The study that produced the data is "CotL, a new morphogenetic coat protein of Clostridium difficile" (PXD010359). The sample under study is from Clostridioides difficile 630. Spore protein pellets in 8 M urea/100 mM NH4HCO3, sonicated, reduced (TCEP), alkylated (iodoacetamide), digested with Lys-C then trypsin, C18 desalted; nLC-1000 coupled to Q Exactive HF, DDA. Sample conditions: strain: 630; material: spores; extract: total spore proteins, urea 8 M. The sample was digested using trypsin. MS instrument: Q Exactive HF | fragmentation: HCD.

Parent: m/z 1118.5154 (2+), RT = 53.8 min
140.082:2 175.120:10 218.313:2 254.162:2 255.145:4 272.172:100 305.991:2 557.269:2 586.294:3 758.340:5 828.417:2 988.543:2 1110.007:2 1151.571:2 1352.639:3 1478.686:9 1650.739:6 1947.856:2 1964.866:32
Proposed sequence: RAAEETGLPYAGFDGDQADPR - 0.90
PTMs: none; Precursor neutral mass: 2235.016 Da
Fragment ions:
140.082 2 unknown
175.120 10 y1
218.313 2 unknown
254.162 2 y2-H2O
255.145 4 y2-NH3
272.172 100 y2
305.991 2 unknown
557.269 2 b5
586.294 3 y5
758.340 5 y7
828.417 2 b8
988.543 2 unknown
1110.007 2 precursor-NH3²⁺
1151.571 2 unknown
1352.639 3 unknown
1478.686 9 b14
1650.739 6 b16
1947.856 2 b19-NH3
1964.866 32 b19